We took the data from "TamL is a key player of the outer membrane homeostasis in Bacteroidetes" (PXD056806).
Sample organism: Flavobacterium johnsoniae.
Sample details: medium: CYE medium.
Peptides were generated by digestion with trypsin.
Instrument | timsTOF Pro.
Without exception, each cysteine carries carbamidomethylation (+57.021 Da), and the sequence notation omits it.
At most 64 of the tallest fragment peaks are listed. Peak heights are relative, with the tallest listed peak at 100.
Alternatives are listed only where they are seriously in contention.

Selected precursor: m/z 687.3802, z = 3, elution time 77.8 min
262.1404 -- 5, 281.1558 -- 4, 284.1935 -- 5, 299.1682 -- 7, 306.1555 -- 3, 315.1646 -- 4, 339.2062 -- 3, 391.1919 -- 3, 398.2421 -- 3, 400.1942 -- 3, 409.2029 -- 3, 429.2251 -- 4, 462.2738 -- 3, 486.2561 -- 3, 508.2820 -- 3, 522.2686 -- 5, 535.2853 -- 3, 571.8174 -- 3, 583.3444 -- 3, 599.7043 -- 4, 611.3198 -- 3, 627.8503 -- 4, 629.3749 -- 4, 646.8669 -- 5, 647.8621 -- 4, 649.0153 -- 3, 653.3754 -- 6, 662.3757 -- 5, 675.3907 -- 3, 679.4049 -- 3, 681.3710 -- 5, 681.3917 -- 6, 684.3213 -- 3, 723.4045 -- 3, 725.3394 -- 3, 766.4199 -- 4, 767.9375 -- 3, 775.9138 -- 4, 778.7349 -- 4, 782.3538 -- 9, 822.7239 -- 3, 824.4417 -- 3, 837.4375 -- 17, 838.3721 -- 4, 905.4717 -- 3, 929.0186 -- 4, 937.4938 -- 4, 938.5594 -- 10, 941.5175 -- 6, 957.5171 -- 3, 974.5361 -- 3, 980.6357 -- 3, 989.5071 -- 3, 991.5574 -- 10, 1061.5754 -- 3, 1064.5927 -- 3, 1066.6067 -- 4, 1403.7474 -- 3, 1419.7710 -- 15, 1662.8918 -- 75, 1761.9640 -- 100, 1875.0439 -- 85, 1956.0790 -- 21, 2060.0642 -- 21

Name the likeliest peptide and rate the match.
- NALVIEQLDKVDTIVFDK | 0.99

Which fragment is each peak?
- y2, 262.1404
- b3-H2O, 281.1558
- b3, 299.1682
- y3-H2O, 391.1919
- b4, 398.2421
- y3, 409.2029
- y4, 508.2820
- y11^2, 646.8669
- p-H2O^3, 681.3710
- b14-H2O^2, 767.9375
- y7, 837.4375
- y16-H2O^2, 929.0186
- b17^2, 957.5171
- y9, 1064.5927
- y12-NH3, 1403.7474
- y14, 1662.8918
- y15, 1761.9640
- y16, 1875.0439

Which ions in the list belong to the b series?
b3, b4 and b17.

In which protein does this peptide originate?
Copper-exporting ATPase (Fjoh_2536, A5FGV9), residues 484 to 501.

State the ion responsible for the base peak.
m/z 1761.9640 is labelled y15, which refers to the last 15 residues (VIEQLDKVDTIVFDK), charge 1+.

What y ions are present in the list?
y2, y3, y4, y7, y9, y11, y14, y15 and y16.